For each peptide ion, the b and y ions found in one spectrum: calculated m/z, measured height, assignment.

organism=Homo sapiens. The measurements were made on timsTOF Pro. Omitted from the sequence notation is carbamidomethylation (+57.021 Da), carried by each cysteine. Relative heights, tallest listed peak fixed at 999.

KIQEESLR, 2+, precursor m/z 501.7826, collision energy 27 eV
mz[874.463]=999 "y7", mz[828.446]=267 "b7",
mz[761.379]=543 "y6", mz[715.362]=233 "b6",
mz[633.320]=378 "y5", mz[504.278]=432 "y4",
mz[375.235]=417 "y3", mz[370.245]=189 "b3",
mz[288.203]=606 "y2"

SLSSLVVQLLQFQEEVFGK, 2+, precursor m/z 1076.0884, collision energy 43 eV
mz[1564.837]=307 "y13", mz[1337.710]=380 "y11",
mz[1224.626]=223 "y10", mz[1168.694]=307 "b11",
mz[1111.542]=430 "y9", mz[1040.635]=374 "b10",
mz[983.483]=580 "y8", mz[927.551]=664 "b9",
mz[836.415]=301 "y7", mz[814.467]=524 "b8",
mz[708.356]=380 "y6", mz[686.408]=670 "b7",
mz[587.340]=999 "b6", mz[579.314]=396 "y5",
mz[488.271]=368 "b5", mz[450.271]=603 "y4",
mz[375.187]=413 "b4", mz[351.203]=318 "y3",
mz[288.155]=508 "b3", mz[204.134]=670 "y2"

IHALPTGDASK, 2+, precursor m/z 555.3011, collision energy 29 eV
mz[996.511]=78 "y10", mz[963.489]=196 "b10",
mz[876.457]=148 "b9", mz[859.452]=238 "y9",
mz[805.420]=95 "b8", mz[788.415]=547 "y8",
mz[690.393]=65 "b7", mz[675.331]=999 "y7",
mz[633.372]=150 "b6", mz[578.278]=227 "y6",
mz[532.324]=110 "b5", mz[477.230]=136 "y5",
mz[435.271]=62 "b4", mz[420.209]=111 "y4",
mz[322.187]=217 "b3", mz[305.182]=345 "y3",
mz[251.150]=844 "b2", mz[234.145]=243 "y2"

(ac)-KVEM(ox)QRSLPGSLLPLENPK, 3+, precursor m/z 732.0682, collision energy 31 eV
mz[1024.546]=455 "b18++", mz[976.019]=480 "b17++",
mz[918.998]=999 "b16++", mz[854.477]=255 "b15++",
mz[830.419]=472 "b6", mz[797.935]=387 "b14++",
mz[692.866]=285 "b12++", mz[600.335]=344 "y5",
mz[487.251]=463 "y4", mz[358.208]=693 "y3"

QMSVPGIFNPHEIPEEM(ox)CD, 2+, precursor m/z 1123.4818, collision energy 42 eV
mz[1533.599]=389 "y12", mz[1386.530]=369 "y11",
mz[909.333]=134 "y7", mz[860.433]=315 "b8",
mz[796.249]=442 "y6", mz[713.365]=228 "b7",
mz[446.207]=530 "b4", mz[441.111]=483 "y3",
mz[347.138]=999 "b3", mz[294.075]=603 "y2"

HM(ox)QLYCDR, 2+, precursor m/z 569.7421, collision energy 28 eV
mz[1001.418]=313 "y7", mz[854.383]=365 "y6",
mz[726.324]=539 "y5", mz[613.240]=487 "y4",
mz[526.244]=39 "b4", mz[450.177]=365 "y3",
mz[285.102]=999 "b2"

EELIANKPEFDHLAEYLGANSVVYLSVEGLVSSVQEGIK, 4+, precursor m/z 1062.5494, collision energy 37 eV
mz[1700.869]=283 "b31++", mz[1566.282]=483 "b28++",
mz[1408.711]=361 "b25++", mz[1270.637]=483 "b23++",
mz[1221.103]=339 "b22++", mz[1128.053]=222 "b20++",
mz[1116.626]=627 "y11", mz[1059.604]=649 "y10",
mz[950.460]=105 "b16++", mz[946.520]=539 "y9",
mz[847.452]=566 "y8", mz[798.436]=350 "b7",
mz[772.930]=594 "y15++", mz[760.420]=427 "y7",
mz[673.388]=461 "y6", mz[574.320]=999 "y5",
mz[558.817]=505 "y11++", mz[530.306]=400 "y10++",
mz[446.261]=500 "y4"

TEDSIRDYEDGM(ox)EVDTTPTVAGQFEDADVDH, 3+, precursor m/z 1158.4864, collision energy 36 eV
mz[1702.755]=848 "y16", mz[1500.660]=418 "y14",
mz[1386.559]=660 "y25++", mz[1302.560]=466 "y12",
mz[1281.523]=339 "b11", mz[1203.491]=394 "y11",
mz[1182.992]=509 "y22++", mz[1171.502]=303 "b21++",
mz[1135.984]=533 "b20++", mz[1132.454]=242 "y10",
mz[1125.479]=369 "y21++", mz[1109.475]=303 "b9",
mz[1086.450]=454 "b19++", mz[1075.433]=279 "y9",
mz[987.399]=533 "b17++", mz[958.929]=418 "y18++",
mz[947.374]=999 "y8", mz[936.876]=648 "b16++",
mz[909.395]=497 "y17++", mz[851.881]=569 "y16++",
mz[828.838]=648 "b14++", mz[801.358]=999 "y15++",
mz[800.306]=533 "y7", mz[779.304]=400 "b13++",
mz[750.834]=557 "y14++", mz[671.263]=569 "y6",
mz[651.784]=581 "y12++", mz[556.236]=418 "y5",
mz[485.199]=303 "y4", mz[433.157]=466 "b4",
mz[370.172]=563 "y3"